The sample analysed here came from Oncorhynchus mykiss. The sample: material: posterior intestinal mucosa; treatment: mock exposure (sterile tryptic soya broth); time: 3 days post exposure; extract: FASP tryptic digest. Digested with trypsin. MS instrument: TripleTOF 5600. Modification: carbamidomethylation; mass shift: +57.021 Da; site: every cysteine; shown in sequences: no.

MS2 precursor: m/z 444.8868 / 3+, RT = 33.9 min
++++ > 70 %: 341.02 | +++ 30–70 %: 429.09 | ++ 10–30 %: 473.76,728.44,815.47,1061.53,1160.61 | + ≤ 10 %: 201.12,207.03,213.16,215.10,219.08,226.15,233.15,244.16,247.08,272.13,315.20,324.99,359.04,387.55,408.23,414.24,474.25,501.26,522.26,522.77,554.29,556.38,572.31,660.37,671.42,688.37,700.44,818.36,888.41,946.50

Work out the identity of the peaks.
226.15,y2-H2O
244.16,y2
272.13,b3
315.20,y3
408.23,y8++
473.76,y9++
522.26,y10-H2O++
556.38,y5
671.42,y6
728.44,y7
815.47,y8
946.50,y9
1061.53,y10
1160.61,y11

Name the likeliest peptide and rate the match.
GDVDMSGDLKAPK
Estimated confidence: near certain

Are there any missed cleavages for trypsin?
Yes: after K10 (1 in all).

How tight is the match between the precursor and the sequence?
The computed m/z is 444.8870; the error is therefore -0.4 ppm.

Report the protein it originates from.
PDZ domain-containing protein (A0A8K9UTV0), residues 4934 to 4946.

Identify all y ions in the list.
y2, y3, y5, y6, y7, y8, y9, y10 and y11.